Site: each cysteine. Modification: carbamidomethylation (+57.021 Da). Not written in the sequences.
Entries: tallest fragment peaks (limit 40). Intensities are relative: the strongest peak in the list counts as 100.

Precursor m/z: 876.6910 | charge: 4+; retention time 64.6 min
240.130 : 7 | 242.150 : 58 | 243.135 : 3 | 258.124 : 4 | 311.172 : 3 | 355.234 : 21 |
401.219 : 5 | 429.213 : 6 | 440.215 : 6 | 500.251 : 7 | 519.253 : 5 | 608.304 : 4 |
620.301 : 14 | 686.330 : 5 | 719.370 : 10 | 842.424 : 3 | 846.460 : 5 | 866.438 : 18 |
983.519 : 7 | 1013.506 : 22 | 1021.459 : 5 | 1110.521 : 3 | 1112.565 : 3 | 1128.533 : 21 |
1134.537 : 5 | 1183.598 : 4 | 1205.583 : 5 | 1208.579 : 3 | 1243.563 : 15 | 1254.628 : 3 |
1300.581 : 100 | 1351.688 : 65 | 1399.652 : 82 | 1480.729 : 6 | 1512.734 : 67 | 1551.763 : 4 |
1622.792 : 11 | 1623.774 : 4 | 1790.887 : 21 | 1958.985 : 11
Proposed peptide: EIGFAWIQVDEKEPAPAAAEPAAEHSLAEDLAK (prob. 90%)
Calculated mass: 3502.7256 Da
Intensity explained: 26%
Bonds covered: 12 of 32
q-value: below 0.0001
Protein match: DUF1858 domain-containing protein (FUT82_08660, A0A0B7GPE6)
Location: 233-265
Order not shown by the fragments: E1-I2, G3-E13, P14-A15, P16-A17, S26-K33
Peak identities:
240.130 : 7 [?] | 242.150 : 58 [?] | 243.135 : 3 [b2] | 258.124 : 4 [?] | 311.172 : 3 [internal APAA] | 355.234 : 21 [?] |
401.219 : 5 [?] | 429.213 : 6 [b4-H2O] | 440.215 : 6 [internal PAAAE] | 500.251 : 7 [b5-H2O] | 519.253 : 5 [?] | 608.304 : 4 [?] |
620.301 : 14 [?] | 686.330 : 5 [b6-H2O] | 719.370 : 10 [?] | 842.424 : 3 [?] | 846.460 : 5 [y8] | 866.438 : 18 [?] |
983.519 : 7 [y9] | 1013.506 : 22 [?] | 1021.459 : 5 [?] | 1110.521 : 3 [?] | 1112.565 : 3 [y10] | 1128.533 : 21 [?] |
1134.537 : 5 [?] | 1183.598 : 4 [y11] | 1205.583 : 5 [?] | 1208.579 : 3 [?] | 1243.563 : 15 [?] | 1254.628 : 3 [y12] |
1300.581 : 100 [?] | 1351.688 : 65 [y13] | 1399.652 : 82 [?] | 1480.729 : 6 [y14] | 1512.734 : 67 [?] | 1551.763 : 4 [y15] |
1622.792 : 11 [y16] | 1623.774 : 4 [?] | 1790.887 : 21 [y18] | 1958.985 : 11 [y20]
Likely interfering peptide: IQIVGDDFFVTNTER, charge 2, m/z 877.44; its peaks: b2 242.15, b3 355.23, y4 519.25, y5 620.30, y6 719.37, y7 866.44, y8 1013.51, y9 1128.53, y10 1243.56, y11 1300.58, y12 1399.65, y13 1512.73

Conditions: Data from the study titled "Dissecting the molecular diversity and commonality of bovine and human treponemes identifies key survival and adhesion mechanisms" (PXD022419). Conditions of this sample: organism: Treponema phagedenis; material: cell pellet. Enzymatic digestion was performed using trypsin. The mass spectrometer was Q Exactive.